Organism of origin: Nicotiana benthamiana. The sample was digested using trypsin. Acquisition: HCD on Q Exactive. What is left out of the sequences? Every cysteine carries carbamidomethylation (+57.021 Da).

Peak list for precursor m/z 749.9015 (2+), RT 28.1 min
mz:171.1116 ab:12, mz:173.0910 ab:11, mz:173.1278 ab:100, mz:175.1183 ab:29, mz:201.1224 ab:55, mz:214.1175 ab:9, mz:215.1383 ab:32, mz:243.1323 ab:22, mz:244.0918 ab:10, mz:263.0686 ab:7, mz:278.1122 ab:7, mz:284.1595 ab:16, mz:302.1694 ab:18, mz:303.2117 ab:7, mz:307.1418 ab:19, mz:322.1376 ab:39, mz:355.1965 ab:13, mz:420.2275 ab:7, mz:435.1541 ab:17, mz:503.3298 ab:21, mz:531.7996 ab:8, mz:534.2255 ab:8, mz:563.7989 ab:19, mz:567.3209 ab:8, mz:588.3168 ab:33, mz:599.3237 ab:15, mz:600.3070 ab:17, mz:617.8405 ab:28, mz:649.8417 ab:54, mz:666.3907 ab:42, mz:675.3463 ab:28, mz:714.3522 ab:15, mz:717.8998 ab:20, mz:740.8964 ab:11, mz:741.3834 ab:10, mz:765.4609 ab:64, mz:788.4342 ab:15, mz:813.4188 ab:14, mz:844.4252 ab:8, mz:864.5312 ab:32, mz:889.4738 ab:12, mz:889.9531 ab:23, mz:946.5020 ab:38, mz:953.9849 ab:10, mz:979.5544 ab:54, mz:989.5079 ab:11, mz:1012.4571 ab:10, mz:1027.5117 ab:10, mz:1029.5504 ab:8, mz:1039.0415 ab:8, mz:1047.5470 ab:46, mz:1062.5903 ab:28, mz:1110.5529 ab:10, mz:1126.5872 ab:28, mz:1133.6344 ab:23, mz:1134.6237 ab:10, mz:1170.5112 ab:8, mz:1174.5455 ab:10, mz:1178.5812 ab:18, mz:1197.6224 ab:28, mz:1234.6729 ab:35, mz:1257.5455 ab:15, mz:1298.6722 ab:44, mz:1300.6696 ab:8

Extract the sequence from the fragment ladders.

Given a precursor m/z of 749.9015 and a charge of 2+, the neutral mass equals 1497.788 Da.

Starting from water plus a proton (19.018), the y series reads from the C-terminus:
y1 175.1183: +156.1005 = R
y2 303.2117: +128.0934 = K
y4 503.3298: +200.1181 = a gap consistent with L/I + S, or T + V
y5 666.3907: +163.0609 = Y
y6 765.4609: +99.0702 = V
y7 864.5312: +99.0703 = V
y8 979.5544: +115.0232 = D
y9 1126.5872: +147.0328 = M(+15.99)
y10 1197.6224: +71.0352 = A
y11 1298.6722: +101.0498 = T
Intact peptide (MH+) less the final y ion: 200.12 = a gap consistent with L/I + S, or T + V

Here is the b series, read from the N-terminus and starting from a proton (1.007):
b2 201.1224: +200.1151 = a gap consistent with L/I + S, or T + V
b3 302.1694: +101.0470 = T

That gives [200.1151 Da]TAM[Oxidation]DVVY[200.1181 Da]KR; these steps do not settle the rest.

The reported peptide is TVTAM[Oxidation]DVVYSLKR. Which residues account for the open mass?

200.1151 Da is TV, whose residues add up to 200.116.
200.1181 Da is SL, whose residues add up to 200.116.
Whole peptide: calculated 1497.786 Da, measured 1497.788.

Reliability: 0.99
What each peak is: 173.09 [int TA]; 173.13 [a2]; 175.12 [y1]; 201.12 [b2]; 263.07 [int M[Oxidation]D]; 284.16 [b3-H2O]; 302.17 [b3]; 303.21 [y2]; 355.20 [b4-H2O]; 435.15 [int TAM[Oxidation]D]; 503.33 [y4]; 531.80 [y9-CH4SO²⁺]; 563.80 [y9²⁺]; 567.32 [y10-CH4SO²⁺]; 599.32 [y10²⁺]; 617.84 [y11-CH4SO²⁺]; 649.84 [y11²⁺]; 666.39 [y5]; 717.90 [p-CH4SO²⁺]; 740.90 [p-H2O²⁺]; 741.38 [p-NH3²⁺]; 765.46 [y6]; 864.53 [y7]; 979.55 [y8]; 1062.59 [y9-CH4SO]; 1126.59 [y9]; 1133.63 [y10-CH4SO]; 1178.58 [b11-H2O]; 1197.62 [y10]; 1234.67 [y11-CH4SO]; 1298.67 [y11]